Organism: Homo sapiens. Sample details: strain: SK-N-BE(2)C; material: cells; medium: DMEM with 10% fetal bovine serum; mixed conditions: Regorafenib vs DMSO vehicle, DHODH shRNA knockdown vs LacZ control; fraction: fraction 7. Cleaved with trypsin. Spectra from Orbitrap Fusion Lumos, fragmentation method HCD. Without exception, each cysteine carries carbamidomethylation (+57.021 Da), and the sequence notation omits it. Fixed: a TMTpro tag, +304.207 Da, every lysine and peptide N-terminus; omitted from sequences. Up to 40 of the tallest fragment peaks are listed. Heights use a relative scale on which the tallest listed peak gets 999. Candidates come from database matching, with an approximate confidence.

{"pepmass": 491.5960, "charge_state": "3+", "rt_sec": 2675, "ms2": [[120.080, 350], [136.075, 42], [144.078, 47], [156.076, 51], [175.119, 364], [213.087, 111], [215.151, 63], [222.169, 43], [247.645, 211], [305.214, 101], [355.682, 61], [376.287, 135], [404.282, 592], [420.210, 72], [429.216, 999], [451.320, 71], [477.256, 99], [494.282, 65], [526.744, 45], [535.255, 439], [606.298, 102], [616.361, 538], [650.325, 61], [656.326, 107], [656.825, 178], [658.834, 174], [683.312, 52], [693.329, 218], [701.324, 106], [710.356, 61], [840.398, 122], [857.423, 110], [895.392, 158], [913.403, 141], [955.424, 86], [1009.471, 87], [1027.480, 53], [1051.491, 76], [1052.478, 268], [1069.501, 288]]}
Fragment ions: 429.216 y6++, 404.282 b1, 616.361 b3, 535.255 y8++, 175.119 y1, 120.080 imm(F), 1069.501 y8, 1052.478 y8-NH3, 693.329 y5-NH3, 247.645 y3++, 376.287 a1, 840.398 y6-NH3, 213.087 int PD, 857.423 y6, 606.298 y4-NH3, 305.214 intact tag, 477.256 y3-NH3, 955.424 y7-NH3, 1051.491 y8-H2O, 420.210 y6-H2O++, 494.282 y3, 710.356 y5, 355.682 y5++, 526.744 y8-NH3++, 136.075 imm(Y)
Call: VPDFSEYRR - 0.99
Modifications: only the fixed ones; Intensity explained: 80%; Cleavages seen: 5 of 8; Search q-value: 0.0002; Residues whose order the peaks leave open: P2-D3, S5-E6, Y7-R8